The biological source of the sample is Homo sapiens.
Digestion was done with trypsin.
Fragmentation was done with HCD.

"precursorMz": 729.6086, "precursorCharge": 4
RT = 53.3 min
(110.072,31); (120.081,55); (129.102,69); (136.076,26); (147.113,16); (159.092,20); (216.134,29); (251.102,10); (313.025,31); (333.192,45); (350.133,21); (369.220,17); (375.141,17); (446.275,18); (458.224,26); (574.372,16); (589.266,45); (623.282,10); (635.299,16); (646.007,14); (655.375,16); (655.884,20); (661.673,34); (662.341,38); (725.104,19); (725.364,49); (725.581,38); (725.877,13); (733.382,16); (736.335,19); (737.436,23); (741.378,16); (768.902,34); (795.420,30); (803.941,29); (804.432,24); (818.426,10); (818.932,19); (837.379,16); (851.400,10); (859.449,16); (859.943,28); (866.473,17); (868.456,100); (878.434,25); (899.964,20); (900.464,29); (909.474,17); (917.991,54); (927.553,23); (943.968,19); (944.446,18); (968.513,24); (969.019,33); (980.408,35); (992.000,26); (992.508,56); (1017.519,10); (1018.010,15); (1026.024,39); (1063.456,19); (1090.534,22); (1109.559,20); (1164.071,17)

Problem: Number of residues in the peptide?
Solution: Residues: 23.

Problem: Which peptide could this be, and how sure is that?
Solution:
#1 [Acetyl]-ASKEMFEDTVEERVINEEYKIWK	0.99

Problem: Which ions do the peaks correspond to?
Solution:
imm F	120.081
y1-H2O	129.102
imm Y	136.076
y1	147.113
imm W	159.092
internal-SK	216.134
y2	333.192
y5²⁺	369.220
y3	446.275
b4	458.224
y4	574.372
b5	589.266
y15³⁺	646.007
p-H2O⁴⁺	725.104
b6	736.335
y5	737.436
y12-NH3²⁺	795.420
y12²⁺	803.941
y13-H2O²⁺	859.449
y13-NH3²⁺	859.943
y6	866.473
y13²⁺	868.456
y14-NH3²⁺	909.474
y14²⁺	917.991
y15²⁺	968.513
y15²⁺ isotope	969.019
b8	980.408
y16-NH3²⁺	1017.519
y16²⁺	1026.024
y17²⁺	1090.534
y8	1109.559
y18²⁺	1164.071

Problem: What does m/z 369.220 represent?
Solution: The ion y5²⁺ gives the peak at m/z 369.220; it corresponds to the last 5 residues (YKIWK), charge 2+.

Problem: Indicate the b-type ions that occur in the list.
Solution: b4, b5, b6 and b8.

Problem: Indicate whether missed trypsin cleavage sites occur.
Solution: 3: after K3, R13 and K20.